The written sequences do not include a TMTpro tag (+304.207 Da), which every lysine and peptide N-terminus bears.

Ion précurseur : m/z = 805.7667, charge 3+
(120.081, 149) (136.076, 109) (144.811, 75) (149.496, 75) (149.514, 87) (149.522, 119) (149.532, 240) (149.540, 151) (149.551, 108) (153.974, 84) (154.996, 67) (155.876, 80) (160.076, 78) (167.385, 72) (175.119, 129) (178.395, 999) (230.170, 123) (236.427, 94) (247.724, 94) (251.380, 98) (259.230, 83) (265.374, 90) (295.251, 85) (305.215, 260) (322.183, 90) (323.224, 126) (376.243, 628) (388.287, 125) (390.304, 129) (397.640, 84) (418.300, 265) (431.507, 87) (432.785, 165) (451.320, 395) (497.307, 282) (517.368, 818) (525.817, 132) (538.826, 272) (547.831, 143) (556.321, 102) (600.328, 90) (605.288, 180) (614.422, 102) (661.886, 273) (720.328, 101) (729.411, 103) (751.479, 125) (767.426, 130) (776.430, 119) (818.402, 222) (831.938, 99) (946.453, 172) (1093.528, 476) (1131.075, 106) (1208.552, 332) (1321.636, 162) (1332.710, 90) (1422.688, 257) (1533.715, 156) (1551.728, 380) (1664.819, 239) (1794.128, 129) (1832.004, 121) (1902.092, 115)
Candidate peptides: {"LVPHLETLDFQNVTAEER": "firm"}
Precursor mass error: +0.7 ppm | Cleavages seen: 13 of 17 | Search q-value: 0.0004 | Measured neutral mass: 2414.278 Da
Interpreted peaks:
120.081 → imm. F
175.119 → y1
305.215 → tag ion
376.243 → b4++
390.304 → a1
418.300 → b1
432.785 → b5++
497.307 → b6++
517.368 → b2
538.826 → b7-H2O++
547.831 → b7++
605.288 → y5
614.422 → b3
661.886 → b9++
751.479 → b4
818.402 → y7
946.453 → y8
1093.528 → y9
1208.552 → y10
1321.636 → y11
1422.688 → y12
1533.715 → y13-H2O
1551.728 → y13
1664.819 → y14

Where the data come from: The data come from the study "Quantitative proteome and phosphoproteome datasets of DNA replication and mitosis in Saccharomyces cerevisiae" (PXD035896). Species of origin: Saccharomyces cerevisiae. Conditions of this sample: strain: W303; material: cells; genotype: wild type; medium: YEPD (yeast extract, peptone, glucose); method: TMT isobaric labelling. Digestion protease: trypsin. Note that fragmentation was by HCD.